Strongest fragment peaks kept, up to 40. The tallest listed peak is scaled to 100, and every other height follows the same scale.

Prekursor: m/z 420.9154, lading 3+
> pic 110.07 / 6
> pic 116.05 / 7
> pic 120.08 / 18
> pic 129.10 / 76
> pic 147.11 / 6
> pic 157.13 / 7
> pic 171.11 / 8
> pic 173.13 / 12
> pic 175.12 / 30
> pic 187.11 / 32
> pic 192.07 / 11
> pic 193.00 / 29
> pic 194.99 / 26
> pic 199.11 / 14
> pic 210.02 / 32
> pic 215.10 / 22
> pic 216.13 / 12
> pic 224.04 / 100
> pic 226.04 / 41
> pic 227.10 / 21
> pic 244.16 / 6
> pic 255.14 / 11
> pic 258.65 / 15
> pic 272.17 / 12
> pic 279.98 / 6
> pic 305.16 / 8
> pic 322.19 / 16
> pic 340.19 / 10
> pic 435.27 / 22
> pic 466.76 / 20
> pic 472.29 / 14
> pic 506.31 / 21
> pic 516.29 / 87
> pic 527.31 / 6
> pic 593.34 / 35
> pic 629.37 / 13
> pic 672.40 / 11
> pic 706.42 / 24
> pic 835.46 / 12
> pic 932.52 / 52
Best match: ISKPELSALFR
How sure: 99%
Also possible: n/a
Mods: none; Theoretical neutral mass: 1259.7238 Da; Precursor mass error: +0.5 ppm; Bond coverage: 8 of 10; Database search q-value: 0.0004
Explained peaks: {"932.52": "y8", "593.34": "y5", "175.12": "y1", "706.42": "y6", "435.27": "y3", "506.31": "y4", "466.76": "y8^2", "120.08": "immonium F", "322.19": "y2", "835.46": "y7", "173.13": "a2", "340.19": "int PEL", "305.16": "y2-NH3"}

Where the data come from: The digesting enzyme was trypsin. Measurements were performed with Q Exactive HF as the instrument.